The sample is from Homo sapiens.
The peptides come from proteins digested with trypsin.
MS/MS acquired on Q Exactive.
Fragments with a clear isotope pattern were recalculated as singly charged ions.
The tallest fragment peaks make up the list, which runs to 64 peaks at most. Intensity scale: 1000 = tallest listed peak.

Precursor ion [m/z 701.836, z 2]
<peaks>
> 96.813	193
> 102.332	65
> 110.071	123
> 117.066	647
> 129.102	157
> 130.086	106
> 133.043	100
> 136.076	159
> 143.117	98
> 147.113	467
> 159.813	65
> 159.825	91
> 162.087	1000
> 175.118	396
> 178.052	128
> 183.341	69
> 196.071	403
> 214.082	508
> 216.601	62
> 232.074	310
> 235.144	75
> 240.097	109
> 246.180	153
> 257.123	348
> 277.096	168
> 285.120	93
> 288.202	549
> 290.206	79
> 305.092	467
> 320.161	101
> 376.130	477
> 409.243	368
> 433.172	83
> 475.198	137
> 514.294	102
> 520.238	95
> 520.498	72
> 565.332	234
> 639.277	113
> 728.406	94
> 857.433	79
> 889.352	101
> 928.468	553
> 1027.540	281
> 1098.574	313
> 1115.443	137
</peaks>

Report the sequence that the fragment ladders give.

Precursor record: m/z 701.836 | charge 2+ | neutral mass 1401.657 Da.

The y series is read from the C-terminus and starts from water plus a proton (19.018):
y1 147.113: +128.095 = K
y2 246.180: +99.067 = V
y3 409.243: +163.063 = Y
y ion 565.332: +156.089 = maybe R, or G + V; order not shown
y ion 728.406: +163.074 = Y
y ion 857.433: +129.027 = E
y ion 928.468: +71.035 = A
y ion 1027.540: +99.072 = V
y ion 1098.574: +71.034 = A
MH+ - last y ion: 304.09 = a gap, not read here

The b ions, taken from the N-terminus, build up from a proton (1.007):
b ion 305.092: +304.085 = a gap, not read here
b ion 376.130: +71.038 = A
b ion 475.198: +99.068 = V

These steps get as far as (304.085 Da)AVAEY(156.089 Da)YVK, leaving the gaps open.

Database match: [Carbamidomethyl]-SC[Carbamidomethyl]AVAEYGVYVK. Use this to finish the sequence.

[Carbamidomethyl]-SC[Carbamidomethyl] accounts for the 304.085 gap (calc. 304.084).
GV accounts for the 156.089 gap (calc. 156.090).
Calculated mass 1401.660 Da; observed 1401.657 Da.

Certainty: fairly confident, 85%
Peak annotations: 117.07 is a1 | 928.47 is y8 | 376.13 is b3 | 147.11 is y1 | 305.09 is b2 | 409.24 is y3 | 1098.57 is y10 | 232.07 is internal C[Carbamidomethyl]A | 1027.54 is y9 | 565.33 is y5 | 277.10 is a2 | 136.08 is Y immonium | 129.10 is y1-H2O | 246.18 is y2 | 475.20 is b4 | 130.09 is y1-NH3 | 320.16 is internal YGV | 133.04 is C(cam) immonium | 728.41 is y6 | 857.43 is y7